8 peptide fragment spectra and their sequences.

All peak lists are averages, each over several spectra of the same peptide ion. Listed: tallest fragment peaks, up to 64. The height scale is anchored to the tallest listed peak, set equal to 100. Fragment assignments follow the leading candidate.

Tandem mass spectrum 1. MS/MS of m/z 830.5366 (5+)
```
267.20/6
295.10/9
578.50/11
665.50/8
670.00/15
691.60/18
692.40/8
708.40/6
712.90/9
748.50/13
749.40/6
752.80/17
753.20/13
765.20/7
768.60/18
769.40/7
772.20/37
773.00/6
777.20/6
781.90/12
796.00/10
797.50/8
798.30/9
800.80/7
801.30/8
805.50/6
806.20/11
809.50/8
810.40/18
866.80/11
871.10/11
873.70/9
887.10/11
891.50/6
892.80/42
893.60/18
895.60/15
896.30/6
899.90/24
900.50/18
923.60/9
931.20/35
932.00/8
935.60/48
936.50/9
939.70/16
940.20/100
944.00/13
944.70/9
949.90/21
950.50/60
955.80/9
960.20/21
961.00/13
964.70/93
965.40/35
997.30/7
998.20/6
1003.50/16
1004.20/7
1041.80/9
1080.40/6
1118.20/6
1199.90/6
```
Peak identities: 797.50 -> y6, 578.50 -> y9²⁺, 691.60 -> y11²⁺, 806.20 -> y19³⁺, 873.70 -> y21³⁺, 892.80 -> y22³⁺, 931.20 -> y23³⁺, 1041.80 -> y26³⁺, 295.10 -> b2, 798.30 -> b6, 923.60 -> b23³⁺, 955.80 -> b24³⁺, 267.20 -> a2, 949.90 -> y24³⁺ or b24-H2O³⁺
Best candidate: FFVC[Carbamidomethyl]DEDNDC[Carbamidomethyl]GDGSDEQEHLC[Carbamidomethyl]HTPEPTC[Carbamidomethyl]PLHQFR, probable
Protein: Low-density lipoprotein receptor-related protein 2 (Lrp2, P98158)

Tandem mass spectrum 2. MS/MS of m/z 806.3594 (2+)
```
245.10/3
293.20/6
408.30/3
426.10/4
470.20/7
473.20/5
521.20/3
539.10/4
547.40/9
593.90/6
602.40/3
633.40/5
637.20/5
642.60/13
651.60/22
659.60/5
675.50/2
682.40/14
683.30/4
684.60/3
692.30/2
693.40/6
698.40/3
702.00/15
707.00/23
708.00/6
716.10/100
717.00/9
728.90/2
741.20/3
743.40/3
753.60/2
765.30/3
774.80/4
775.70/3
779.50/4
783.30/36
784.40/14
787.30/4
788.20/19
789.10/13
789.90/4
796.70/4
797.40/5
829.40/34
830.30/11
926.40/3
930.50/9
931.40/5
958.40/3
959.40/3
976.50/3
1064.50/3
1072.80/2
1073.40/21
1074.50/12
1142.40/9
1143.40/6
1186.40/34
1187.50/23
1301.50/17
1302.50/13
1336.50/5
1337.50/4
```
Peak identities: 426.10 -> y3, 783.30 -> y6, 930.50 -> y7, 1142.40 -> y9, 1336.50 -> y11, 470.20 -> b4, 682.40 -> b6, 829.40 -> b7, 926.40 -> b8, 1073.40 -> b9, 1186.40 -> b10, 1301.50 -> b11, 651.60 -> b11²⁺, 716.10 -> b12²⁺, 293.20 -> y2-H2O, 521.20 -> y4-H2O, 765.30 -> y6-H2O, 797.40 -> p-H2O²⁺, 683.30 -> b6 13C, 784.40 -> y6 13C, 830.30 -> b7 13C, 931.40 -> y7 13C, 1074.50 -> b9 13C, 1143.40 -> y9 13C, 1187.50 -> b10 13C, 1302.50 -> b11 13C, 1337.50 -> y11 13C
Best candidate: FQGHPDFPFLDEY, secure

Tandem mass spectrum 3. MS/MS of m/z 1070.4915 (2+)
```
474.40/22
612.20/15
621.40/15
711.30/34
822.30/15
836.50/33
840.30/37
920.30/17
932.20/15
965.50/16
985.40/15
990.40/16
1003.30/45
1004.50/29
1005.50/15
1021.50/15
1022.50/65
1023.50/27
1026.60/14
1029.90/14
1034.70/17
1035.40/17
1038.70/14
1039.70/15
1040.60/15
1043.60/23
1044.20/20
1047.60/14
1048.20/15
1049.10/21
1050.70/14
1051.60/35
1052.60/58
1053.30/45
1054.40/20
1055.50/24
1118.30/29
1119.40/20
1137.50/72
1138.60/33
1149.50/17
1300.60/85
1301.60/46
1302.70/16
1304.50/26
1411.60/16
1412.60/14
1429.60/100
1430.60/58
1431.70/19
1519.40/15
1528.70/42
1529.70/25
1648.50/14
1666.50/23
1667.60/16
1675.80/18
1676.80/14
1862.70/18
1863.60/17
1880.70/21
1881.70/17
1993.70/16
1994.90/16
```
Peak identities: 474.40 -> y4, 621.40 -> y5, 836.50 -> y7, 965.50 -> y8, 1022.50 -> y9, 1137.50 -> y10, 1300.60 -> y11, 1429.60 -> y12, 1528.70 -> y13, 1675.80 -> y14, 612.20 -> b5, 711.30 -> b6, 840.30 -> b7, 1003.30 -> b8, 1118.30 -> b9, 1304.50 -> b11, 1519.40 -> b13, 1666.50 -> b14, 1880.70 -> b16, 1993.70 -> b17, 1411.60 -> y12-H2O, 822.30 -> b7-H2O, 985.40 -> b8-H2O, 1648.50 -> b14-H2O, 1862.70 -> b16-H2O, 1023.50 -> y9 13C, 1119.40 -> b9 13C, 1138.60 -> y10 13C, 1301.60 -> y11 13C, 1430.60 -> y12 13C, 1529.70 -> y13 13C, 1667.60 -> b14 13C, 1676.80 -> y14 13C, 1863.60 -> b16-H2O 13C, 1881.70 -> b16 13C
Best candidate: DGEYFVEYDGENTFTILK, secure

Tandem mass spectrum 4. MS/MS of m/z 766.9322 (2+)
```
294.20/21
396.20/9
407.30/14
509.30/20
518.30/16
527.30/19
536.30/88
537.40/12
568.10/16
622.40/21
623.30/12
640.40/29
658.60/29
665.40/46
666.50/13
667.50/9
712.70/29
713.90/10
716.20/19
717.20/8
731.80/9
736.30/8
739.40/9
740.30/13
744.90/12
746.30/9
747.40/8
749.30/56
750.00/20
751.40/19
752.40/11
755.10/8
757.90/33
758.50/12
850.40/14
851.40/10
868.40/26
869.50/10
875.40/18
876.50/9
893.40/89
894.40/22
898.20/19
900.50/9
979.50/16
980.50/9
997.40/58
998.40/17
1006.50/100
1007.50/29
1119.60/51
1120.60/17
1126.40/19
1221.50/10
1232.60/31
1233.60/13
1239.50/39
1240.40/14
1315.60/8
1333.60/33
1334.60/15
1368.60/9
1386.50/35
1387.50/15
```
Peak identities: 294.20 -> y2, 407.30 -> y3, 536.30 -> y4, 665.40 -> y5, 893.40 -> y7, 1006.50 -> y8, 1119.60 -> y9, 1232.60 -> y10, 1333.60 -> y11, 527.30 -> b5, 640.40 -> b6, 868.40 -> b8, 997.40 -> b9, 1126.40 -> b10, 1239.50 -> b11, 1386.50 -> b12, 518.30 -> y4-H2O, 746.30 -> y6-H2O, 875.40 -> y7-H2O, 1315.60 -> y11-H2O, 396.20 -> b4-H2O, 509.30 -> b5-H2O, 622.40 -> b6-H2O, 751.40 -> b7-H2O, 850.40 -> b8-H2O, 979.50 -> b9-H2O, 1221.50 -> b11-H2O, 1368.60 -> b12-H2O, 757.90 -> p-H2O²⁺, 537.40 -> y4 13C, 666.50 -> y5 13C, 752.40 -> b7-H2O 13C, 869.50 -> b8 13C, 876.50 -> y7-H2O 13C, 894.40 -> y7 13C, 980.50 -> b9-H2O 13C, 998.40 -> b9 13C, 1007.50 -> y8 13C, 1120.60 -> y9 13C, 1233.60 -> y10 13C, 1240.40 -> b11 13C, 1334.60 -> y11 13C, 1387.50 -> b12 13C
Best candidate: AQTLLLEVEEIFK, secure
Protein: Ectonucleoside triphosphate diphosphohydrolase 5 (Entpd5, Q6P6S9)

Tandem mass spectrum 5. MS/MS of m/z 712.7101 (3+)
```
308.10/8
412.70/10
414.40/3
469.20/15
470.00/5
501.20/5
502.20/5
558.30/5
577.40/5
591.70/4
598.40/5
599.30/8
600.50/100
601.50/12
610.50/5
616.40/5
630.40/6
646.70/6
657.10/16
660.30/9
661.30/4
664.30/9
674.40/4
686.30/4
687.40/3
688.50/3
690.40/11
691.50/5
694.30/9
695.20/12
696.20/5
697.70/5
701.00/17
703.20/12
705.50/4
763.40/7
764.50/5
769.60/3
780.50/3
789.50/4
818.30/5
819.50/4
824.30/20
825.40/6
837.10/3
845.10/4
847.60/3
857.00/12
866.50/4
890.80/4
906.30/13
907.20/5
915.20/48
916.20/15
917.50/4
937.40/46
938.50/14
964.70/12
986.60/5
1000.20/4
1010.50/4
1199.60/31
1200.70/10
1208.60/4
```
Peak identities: 577.40 -> y5, 690.40 -> y6, 789.50 -> y7, 917.50 -> y8, 1199.60 -> y11, 600.50 -> y11²⁺, 657.10 -> y12²⁺, 769.60 -> y14²⁺, 866.50 -> y16²⁺, 915.20 -> y17²⁺, 308.10 -> b2, 599.30 -> b5, 824.30 -> b7, 412.70 -> b7²⁺, 937.40 -> b8, 469.20 -> b8²⁺, 674.40 -> b12²⁺, 780.50 -> b14²⁺, 691.50 -> y6 13C, 825.40 -> b7 13C, 938.50 -> b8 13C, 1200.70 -> y11 13C
Best candidate: FC[Carbamidomethyl]PPPPQIPNAQVIETTVK, secure

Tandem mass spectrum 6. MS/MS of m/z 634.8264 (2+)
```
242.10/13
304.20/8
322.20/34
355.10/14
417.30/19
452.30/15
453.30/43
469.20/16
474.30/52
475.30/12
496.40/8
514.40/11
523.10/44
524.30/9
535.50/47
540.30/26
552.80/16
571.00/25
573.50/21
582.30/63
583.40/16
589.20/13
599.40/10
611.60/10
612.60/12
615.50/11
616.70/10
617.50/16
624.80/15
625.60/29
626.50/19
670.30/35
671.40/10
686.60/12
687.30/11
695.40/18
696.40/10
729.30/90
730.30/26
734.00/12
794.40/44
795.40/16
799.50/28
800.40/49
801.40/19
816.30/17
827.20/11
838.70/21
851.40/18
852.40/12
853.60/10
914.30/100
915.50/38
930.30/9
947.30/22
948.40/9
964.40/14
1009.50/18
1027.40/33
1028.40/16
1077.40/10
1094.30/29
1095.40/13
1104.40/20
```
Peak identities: 322.20 -> y2, 453.30 -> y3, 582.30 -> y4, 729.30 -> y5, 800.40 -> y6, 914.30 -> y7, 1027.40 -> y8, 514.40 -> y8²⁺, 571.00 -> y9²⁺, 242.10 -> b3, 355.10 -> b4, 469.20 -> b5, 540.30 -> b6, 687.30 -> b7, 816.30 -> b8, 947.30 -> b9, 304.20 -> y2-H2O, 1009.50 -> y8-H2O, 452.30 -> b5-NH3, 670.30 -> b7-NH3, 1077.40 -> b10-NH3, 583.40 -> y4 13C, 671.40 -> b7-NH3 13C, 730.30 -> y5 13C, 801.40 -> y6 13C, 948.40 -> b9 13C, 1028.40 -> y8 13C
Best candidate: GAILNAFEMFR, secure
Protein: Meprin A subunit alpha (Mep1a, Q64230)

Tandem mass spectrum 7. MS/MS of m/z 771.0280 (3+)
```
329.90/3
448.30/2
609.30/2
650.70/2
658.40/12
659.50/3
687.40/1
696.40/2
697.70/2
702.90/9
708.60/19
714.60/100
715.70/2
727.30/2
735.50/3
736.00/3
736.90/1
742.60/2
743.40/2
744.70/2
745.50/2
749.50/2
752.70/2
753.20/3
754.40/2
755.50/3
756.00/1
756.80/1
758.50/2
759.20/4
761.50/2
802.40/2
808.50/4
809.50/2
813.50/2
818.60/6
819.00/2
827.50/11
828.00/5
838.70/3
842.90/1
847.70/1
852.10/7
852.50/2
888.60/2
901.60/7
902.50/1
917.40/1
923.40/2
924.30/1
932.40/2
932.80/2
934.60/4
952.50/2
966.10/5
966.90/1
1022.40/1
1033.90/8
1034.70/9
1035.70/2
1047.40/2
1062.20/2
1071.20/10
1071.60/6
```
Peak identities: 658.40 -> y5, 329.90 -> y5²⁺, 802.40 -> y7, 708.60 -> y12²⁺, 808.50 -> y14²⁺, 852.10 -> y15²⁺, 901.60 -> y16²⁺, 966.10 -> y17²⁺, 1071.20 -> y19²⁺, 714.60 -> y19³⁺, 609.30 -> b6, 755.50 -> b14²⁺, 827.50 -> b16²⁺, 659.50 -> y5 13C
Best candidate: GLPLEVSAEDHMDDGSPIC[Carbamidomethyl]LR, secure
Protein: 5-oxoprolinase (Oplah, P97608)

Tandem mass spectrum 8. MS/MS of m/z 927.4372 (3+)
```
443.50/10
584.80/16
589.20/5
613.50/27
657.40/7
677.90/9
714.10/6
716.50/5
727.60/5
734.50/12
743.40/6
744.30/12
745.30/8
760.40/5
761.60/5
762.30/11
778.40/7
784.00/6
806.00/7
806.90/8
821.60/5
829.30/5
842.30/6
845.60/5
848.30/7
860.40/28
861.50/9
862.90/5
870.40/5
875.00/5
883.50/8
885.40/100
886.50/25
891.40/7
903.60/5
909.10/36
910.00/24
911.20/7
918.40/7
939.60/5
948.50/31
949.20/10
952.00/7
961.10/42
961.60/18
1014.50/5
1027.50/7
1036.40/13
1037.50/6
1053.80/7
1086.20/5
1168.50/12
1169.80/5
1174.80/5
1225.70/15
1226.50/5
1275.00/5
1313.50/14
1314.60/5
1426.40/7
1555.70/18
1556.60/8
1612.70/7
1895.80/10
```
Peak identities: 589.20 -> y5, 885.40 -> y9, 443.50 -> y9²⁺, 1014.50 -> y10, 1168.50 -> y12, 584.80 -> y12²⁺, 1225.70 -> y13, 613.50 -> y13²⁺, 677.90 -> y14²⁺, 734.50 -> y15²⁺, 784.00 -> y16²⁺, 961.10 -> y20²⁺, 860.40 -> b9, 1313.50 -> b14, 657.40 -> b14²⁺, 1555.70 -> b16, 778.40 -> b16²⁺, 1612.70 -> b17, 806.90 -> b17²⁺, 1895.80 -> b20, 948.50 -> b20²⁺, 1275.00 -> b27²⁺, 952.00 -> y20-H2O²⁺, 842.30 -> b9-H2O, 875.00 -> b19-H2O²⁺, 861.50 -> b9 13C, 886.50 -> y9 13C, 1226.50 -> y13 13C, 1314.60 -> b14 13C, 1556.60 -> b16 13C
Best candidate: EVSSGSQGQPEGAVIEGPGEPGAADLEGR, probable
Protein: Chloride intracellular channel protein 6 (Clic6, Q811Q2)

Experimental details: Taxonomy: Rattus norvegicus. Fragmented by CID. Fragment masses are of low resolution, good to about 0.5 m/z.